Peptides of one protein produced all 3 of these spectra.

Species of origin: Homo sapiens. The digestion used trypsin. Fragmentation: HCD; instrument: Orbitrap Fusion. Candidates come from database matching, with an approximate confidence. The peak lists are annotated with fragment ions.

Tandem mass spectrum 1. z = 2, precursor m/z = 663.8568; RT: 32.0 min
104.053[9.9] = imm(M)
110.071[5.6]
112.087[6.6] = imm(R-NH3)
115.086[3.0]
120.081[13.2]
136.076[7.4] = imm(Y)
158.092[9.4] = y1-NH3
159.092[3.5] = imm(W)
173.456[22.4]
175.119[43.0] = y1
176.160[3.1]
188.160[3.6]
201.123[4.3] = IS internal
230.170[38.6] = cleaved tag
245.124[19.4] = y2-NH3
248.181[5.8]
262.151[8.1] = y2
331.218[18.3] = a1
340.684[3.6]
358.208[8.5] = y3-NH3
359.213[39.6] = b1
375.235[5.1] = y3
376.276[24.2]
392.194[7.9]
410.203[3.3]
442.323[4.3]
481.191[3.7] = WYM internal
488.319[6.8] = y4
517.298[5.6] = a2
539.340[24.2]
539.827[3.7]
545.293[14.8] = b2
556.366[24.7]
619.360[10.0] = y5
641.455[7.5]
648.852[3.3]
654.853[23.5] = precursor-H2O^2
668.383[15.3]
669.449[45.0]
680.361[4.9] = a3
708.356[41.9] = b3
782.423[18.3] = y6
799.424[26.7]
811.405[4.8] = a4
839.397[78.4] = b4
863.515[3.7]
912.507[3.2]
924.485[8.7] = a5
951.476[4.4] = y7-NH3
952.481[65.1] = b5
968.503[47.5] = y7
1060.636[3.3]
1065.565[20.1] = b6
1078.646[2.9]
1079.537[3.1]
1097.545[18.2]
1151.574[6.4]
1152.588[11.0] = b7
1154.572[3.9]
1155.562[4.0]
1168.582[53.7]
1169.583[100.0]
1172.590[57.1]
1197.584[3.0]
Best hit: (tmt)-EWYMIISR (confident)

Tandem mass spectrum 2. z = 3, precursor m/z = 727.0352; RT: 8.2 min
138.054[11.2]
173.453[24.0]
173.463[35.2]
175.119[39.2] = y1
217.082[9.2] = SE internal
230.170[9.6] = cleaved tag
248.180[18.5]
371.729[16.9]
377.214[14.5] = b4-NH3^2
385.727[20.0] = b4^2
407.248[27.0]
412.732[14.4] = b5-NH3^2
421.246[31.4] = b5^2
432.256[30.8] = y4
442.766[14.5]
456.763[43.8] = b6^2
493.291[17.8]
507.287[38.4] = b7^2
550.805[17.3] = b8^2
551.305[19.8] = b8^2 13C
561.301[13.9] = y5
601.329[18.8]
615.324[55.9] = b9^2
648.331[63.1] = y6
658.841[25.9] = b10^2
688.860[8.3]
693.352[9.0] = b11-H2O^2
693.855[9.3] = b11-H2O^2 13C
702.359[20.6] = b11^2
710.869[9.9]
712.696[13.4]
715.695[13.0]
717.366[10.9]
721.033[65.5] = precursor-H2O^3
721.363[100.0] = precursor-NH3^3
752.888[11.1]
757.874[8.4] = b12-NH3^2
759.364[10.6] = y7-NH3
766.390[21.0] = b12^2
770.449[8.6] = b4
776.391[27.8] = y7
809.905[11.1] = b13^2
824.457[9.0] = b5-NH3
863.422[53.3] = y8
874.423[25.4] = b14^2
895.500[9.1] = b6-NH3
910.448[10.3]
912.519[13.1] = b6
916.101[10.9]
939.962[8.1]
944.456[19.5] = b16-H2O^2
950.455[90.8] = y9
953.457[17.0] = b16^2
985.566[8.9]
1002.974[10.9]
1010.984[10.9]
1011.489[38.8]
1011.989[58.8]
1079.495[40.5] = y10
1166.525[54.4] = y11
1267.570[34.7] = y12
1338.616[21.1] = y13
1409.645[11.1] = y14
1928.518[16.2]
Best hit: (tmt)-RQQQAATSESSQSEASVR (confident)

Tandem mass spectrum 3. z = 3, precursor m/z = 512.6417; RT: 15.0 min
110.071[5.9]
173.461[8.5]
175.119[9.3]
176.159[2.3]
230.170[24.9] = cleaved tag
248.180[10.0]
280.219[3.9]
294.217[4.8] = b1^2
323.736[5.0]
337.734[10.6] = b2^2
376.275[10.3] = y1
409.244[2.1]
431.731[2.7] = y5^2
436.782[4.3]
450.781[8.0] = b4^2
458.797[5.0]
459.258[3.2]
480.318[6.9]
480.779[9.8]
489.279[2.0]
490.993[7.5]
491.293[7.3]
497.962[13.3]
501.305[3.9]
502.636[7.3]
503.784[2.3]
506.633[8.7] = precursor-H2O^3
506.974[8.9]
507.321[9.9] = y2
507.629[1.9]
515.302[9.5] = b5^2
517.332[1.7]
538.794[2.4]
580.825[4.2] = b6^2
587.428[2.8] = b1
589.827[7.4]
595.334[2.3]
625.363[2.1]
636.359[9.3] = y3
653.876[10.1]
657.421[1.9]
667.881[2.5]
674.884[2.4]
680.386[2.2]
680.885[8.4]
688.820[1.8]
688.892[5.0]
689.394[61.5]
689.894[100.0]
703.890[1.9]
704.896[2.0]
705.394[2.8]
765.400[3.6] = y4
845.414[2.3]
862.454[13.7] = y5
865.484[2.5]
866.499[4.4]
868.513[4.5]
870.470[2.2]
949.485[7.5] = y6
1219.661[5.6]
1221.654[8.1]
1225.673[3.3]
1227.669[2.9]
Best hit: (tmt)-K(tmt)SPEEMK(tmt) (confident)

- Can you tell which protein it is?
  E3 ubiquitin-protein ligase HUWE1 (HUWE1, Q7Z6Z7).